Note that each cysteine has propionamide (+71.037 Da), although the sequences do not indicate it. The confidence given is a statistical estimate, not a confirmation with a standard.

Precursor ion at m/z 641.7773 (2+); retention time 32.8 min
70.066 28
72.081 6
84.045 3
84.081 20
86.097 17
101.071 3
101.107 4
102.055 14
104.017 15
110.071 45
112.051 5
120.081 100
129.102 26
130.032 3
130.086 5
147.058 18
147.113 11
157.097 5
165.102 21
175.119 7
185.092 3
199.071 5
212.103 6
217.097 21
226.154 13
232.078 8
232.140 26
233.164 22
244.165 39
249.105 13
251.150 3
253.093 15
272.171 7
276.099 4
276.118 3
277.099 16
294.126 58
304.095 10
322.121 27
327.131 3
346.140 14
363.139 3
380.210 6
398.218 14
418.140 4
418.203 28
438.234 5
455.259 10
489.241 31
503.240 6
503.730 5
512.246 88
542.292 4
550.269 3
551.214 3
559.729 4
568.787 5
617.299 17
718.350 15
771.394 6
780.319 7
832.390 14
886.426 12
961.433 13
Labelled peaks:
Imm-E-H2O	84.05
Imm-Q	101.07
Imm-E	102.06
Imm-F	120.08
y_1	175.12
y_2	232.14
a_2	294.13
b_2	322.12
CEN internal	418.14
y_4	418.20
y_5	489.24
y_10-NH3(2+)	559.73
y_6	617.30
y_7	718.35
y_8	832.39
y_9	961.43
Matches: {"FCENTQAGEGR": "confident"}
Mods: only the fixed ones; Molecular formula: C51H79N17O20S; Calculated monoisotopic mass: 1281.5408 Da; Mass error: -0.6 ppm; Intensity explained: 37%; Taxon: Homo sapiens; Precursor neutral mass: 1281.540 Da; Order not shown by the fragments: F1-C2, G8-E9

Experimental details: Biological source: Homo sapiens. Sample details: strain: SH-SY5Y; material: cell lysate tryptic digest (pooled, untreated cells); treatment: none (unconverted control digest); dose: none. The proteins had been digested by trypsin. Mass spectrometer used: Q Exactive.